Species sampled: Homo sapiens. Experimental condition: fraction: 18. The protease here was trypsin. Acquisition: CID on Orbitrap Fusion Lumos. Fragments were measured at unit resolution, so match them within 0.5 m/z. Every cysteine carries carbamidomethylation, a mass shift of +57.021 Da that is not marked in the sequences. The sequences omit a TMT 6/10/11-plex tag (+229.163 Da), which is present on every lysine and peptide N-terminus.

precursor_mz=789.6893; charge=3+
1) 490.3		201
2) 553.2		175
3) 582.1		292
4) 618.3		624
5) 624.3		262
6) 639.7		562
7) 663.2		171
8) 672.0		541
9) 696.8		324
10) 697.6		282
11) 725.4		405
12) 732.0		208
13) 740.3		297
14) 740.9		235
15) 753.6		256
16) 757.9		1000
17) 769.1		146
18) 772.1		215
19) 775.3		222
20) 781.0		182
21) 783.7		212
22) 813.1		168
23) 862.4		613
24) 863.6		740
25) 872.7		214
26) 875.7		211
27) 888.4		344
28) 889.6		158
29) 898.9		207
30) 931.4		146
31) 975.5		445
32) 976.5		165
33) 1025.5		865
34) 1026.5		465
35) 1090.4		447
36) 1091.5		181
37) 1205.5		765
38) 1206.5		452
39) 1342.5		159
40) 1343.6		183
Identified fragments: y5 (553.2) | y6 (624.3) | y7 (725.4) | y8 (888.4) | y9 (975.5) | y10 (1090.4) | y11 (1205.5) | y12 (1342.5) | y12²⁺ (672.0) | y13²⁺ (753.6) | y15²⁺ (875.7) | b2 (490.3) | b3 (618.3) | b5 (862.4) | b6 (1025.5) | b7²⁺ (582.1) | b9²⁺ (696.8) | b10²⁺ (740.3) | b12²⁺ (872.7) | b12-H2O²⁺ (863.6) | b13-H2O²⁺ (898.9) | parent-H2O³⁺ (783.7) | y8 13C (889.6) | y9 13C (976.5) | b6 13C (1026.5) | y10 13C (1091.5) | y11 13C (1206.5)
Match: MEQPFYHDDSYTATGYGR (confidence 99%)
PTMs: only the fixed ones | Molecular formula: C102[13C]4H148N25[15N]O34S | Theoretical neutral mass: 2366.0477 Da | Error: -0.7 ppm | Matched intensity: 73% | Backbone bonds with an ion: 11 of 17 | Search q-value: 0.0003